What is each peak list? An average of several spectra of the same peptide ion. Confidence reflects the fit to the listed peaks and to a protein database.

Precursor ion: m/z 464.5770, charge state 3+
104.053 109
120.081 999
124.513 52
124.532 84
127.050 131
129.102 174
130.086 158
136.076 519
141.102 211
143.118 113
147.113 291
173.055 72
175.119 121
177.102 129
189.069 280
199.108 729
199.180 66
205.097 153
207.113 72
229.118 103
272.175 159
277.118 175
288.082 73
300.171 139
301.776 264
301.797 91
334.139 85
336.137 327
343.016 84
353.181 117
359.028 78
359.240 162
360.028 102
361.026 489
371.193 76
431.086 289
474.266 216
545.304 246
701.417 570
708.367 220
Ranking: {"GDDLLGIYADAIR": "secure"}
Modifications: none
Monoisotopic mass: 1390.7092 Da
Intensity explained: 20%
Cleavages seen: 7 of 12
From protein: Nicotinate phosphoribosyltransferase (pncB, P18133)
Residues: 43-55
Species: Escherichia coli
Fragment matches: Y immonium 136.076 | b2 173.055 | y1 175.119 | b3 288.082 | y3 359.240 | internal ADAI 371.193 | y4 474.266 | y5 545.304 | y6 708.367

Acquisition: The sample material stems from Escherichia coli. MS2 fragmentation method: HCD.